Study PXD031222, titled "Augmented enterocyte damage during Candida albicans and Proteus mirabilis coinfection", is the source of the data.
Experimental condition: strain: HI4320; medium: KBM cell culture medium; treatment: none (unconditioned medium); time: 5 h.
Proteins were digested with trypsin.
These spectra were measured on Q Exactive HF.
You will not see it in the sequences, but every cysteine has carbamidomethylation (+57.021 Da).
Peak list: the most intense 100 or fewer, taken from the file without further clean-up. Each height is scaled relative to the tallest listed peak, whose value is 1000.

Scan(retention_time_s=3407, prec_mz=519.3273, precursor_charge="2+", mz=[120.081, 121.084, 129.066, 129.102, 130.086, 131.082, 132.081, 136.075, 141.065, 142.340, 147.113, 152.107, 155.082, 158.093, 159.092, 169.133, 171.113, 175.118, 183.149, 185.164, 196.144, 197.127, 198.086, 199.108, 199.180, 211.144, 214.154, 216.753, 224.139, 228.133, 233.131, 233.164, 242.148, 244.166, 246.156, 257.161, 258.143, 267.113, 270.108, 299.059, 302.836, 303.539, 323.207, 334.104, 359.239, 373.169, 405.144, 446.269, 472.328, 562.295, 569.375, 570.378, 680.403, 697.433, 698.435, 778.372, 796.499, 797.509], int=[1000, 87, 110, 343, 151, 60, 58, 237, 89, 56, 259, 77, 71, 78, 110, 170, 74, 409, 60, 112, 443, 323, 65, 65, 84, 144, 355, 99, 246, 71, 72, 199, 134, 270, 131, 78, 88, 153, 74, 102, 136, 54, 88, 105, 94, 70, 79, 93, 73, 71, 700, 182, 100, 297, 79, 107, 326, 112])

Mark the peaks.
- 175.12: y1
- 246.16: y2
- 359.24: y3
- 472.33: y4
- 569.38: y5
- 697.43: y6
- 796.50: y7
- 242.15: b2
- 158.09: y1-NH3
- 680.40: y6-NH3
- 224.14: b2-H2O
- 323.21: b3-H2O
- 214.15: a2
- 570.38: y5 M+1
- 698.44: y6 M+1
- 797.51: y7 M+1

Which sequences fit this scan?
QLVQPLIAR - 99%

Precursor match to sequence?
The calculated value is m/z 519.3269, and the resulting error is +0.7 ppm.

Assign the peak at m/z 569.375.
For m/z 569.375, the assignment is y5: the last 5 residues (PLIAR), charge 1+.

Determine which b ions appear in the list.
b2.

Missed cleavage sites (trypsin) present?
The peptide contains none.